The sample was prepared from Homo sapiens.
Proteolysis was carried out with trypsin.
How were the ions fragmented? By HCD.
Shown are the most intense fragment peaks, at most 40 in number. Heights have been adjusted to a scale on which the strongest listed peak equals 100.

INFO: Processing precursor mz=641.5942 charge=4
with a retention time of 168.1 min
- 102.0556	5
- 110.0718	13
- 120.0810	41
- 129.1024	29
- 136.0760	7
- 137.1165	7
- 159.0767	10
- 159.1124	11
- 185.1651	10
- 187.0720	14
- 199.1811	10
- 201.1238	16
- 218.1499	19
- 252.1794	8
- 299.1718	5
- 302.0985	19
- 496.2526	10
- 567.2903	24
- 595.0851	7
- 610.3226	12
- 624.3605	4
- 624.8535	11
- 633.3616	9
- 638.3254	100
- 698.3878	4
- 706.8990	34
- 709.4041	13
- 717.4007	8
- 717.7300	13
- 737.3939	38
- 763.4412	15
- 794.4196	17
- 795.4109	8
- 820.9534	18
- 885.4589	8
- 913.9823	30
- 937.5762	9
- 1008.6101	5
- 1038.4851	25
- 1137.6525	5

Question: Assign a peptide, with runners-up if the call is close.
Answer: [Gln->pyro-Glu]-QRVEAAVGEDLFQEAHEVILKAK
Certainty: confident

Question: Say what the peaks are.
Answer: 102.0556 immonium E; 110.0718 immonium H; 120.0810 immonium F; 129.1024 y1-H2O; 159.0767 int(GE-CO); 187.0720 int(GE); 201.1238 y2-NH3; 218.1499 y2; 299.1718 int(AAVG); 302.0985 int(GED); 496.2526 b4; 567.2903 b5; 624.3605 y11-H2O(2+); 624.8535 y11-NH3(2+); 633.3616 y11(2+); 638.3254 b6; 698.3878 y12-NH3(2+); 706.8990 y12(2+); 709.4041 a7; 737.3939 b7; 763.4412 y13(2+); 794.4196 b8; 820.9534 y14(2+); 885.4589 y15(2+); 913.9823 y16(2+); 937.5762 y8; 1008.6101 y9; 1038.4851 b10; 1137.6525 y10

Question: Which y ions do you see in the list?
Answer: y2, y8, y9, y10, y11, y12, y13, y14, y15 and y16.